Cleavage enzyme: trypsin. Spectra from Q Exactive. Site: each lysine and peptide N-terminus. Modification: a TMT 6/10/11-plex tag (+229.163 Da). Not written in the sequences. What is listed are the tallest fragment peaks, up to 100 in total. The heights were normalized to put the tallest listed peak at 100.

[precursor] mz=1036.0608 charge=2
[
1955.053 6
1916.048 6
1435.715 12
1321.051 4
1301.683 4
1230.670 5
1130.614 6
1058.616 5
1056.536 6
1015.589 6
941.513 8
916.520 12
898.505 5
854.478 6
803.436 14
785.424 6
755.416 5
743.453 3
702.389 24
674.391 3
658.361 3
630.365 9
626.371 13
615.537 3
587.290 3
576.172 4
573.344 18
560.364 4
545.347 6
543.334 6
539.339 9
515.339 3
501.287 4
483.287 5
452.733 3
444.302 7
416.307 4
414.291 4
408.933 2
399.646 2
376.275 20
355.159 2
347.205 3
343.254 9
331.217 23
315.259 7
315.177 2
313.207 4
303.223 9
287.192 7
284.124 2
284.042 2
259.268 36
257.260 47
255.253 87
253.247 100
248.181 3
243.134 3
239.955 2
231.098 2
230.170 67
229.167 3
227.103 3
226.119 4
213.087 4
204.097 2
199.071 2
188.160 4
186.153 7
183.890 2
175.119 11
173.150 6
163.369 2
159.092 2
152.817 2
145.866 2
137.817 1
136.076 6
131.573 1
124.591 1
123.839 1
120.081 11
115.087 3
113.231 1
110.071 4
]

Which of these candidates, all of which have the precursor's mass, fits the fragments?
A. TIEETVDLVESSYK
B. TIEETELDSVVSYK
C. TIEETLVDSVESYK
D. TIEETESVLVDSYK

C fits best. Per candidate, the matched b and y ions number 10 for A, 8 for B, 15 for C and 8 for D.

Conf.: confident
Fragment matches: 376.275 is y1 | 539.339 is y2 | 626.371 is y3 | 755.416 is y4 | 854.478 is y5 | 941.513 is y6 | 1056.536 is y7 | 331.217 is b1 | 444.302 is b2 | 573.344 is b3 | 702.389 is b4 | 803.436 is b5 | 916.520 is b6 | 1015.589 is b7 | 1130.614 is b8 | 785.424 is b5-H2O | 898.505 is b6-H2O | 303.223 is a1 | 416.307 is a2 | 545.347 is a3 | 674.391 is a4 | 136.076 is Imm-Y | 230.170 is intact tag